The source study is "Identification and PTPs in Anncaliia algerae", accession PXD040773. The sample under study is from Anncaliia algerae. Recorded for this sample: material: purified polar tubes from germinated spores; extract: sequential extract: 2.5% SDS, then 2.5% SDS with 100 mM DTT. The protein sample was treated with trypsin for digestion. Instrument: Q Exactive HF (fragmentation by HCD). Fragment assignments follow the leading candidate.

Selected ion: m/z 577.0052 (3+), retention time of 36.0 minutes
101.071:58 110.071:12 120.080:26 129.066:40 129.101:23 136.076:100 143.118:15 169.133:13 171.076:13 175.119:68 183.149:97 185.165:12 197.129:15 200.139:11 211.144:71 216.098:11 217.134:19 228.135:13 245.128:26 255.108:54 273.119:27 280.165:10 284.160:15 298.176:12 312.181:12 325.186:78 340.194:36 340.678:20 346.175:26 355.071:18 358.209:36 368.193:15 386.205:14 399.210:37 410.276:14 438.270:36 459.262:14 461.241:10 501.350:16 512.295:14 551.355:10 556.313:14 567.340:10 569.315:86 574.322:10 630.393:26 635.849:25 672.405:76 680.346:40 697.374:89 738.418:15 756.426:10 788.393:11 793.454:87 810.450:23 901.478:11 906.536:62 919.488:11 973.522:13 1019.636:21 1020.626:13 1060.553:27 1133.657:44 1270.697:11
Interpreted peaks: 175.119 y1 +R, 501.350 y4 +VVK, 630.393 y5 +E, 793.454 y6 +Y, 906.536 y7 +L, 1019.636 y8 +L, 1133.657 y9 +N, 567.340 y9^2+, 672.405 y11^2+ +PL, 129.066 b2 +GA, 216.098 b3 +S, 273.119 b4 +G, 386.205 b5 +I, 255.108 b4-H2O, 368.193 b5-H2O, 101.071 a2, 358.209 a5, 325.186 internal PLN, 438.270 internal IPLN, 551.355 internal PLNLL, 136.076 imm Y
Top hit: GASGIPLNLLYEVVKR (99%)
Chemical formula: C79H133N21O22 | Intensity explained: 47% | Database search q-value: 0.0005 | Source protein: leucyl aminopeptidase (H312_03374, A0A059EWH2) | Neutral mass: 1727.994 Da | Residues whose order the peaks leave open: G1-A2, P6-L7, V13-K15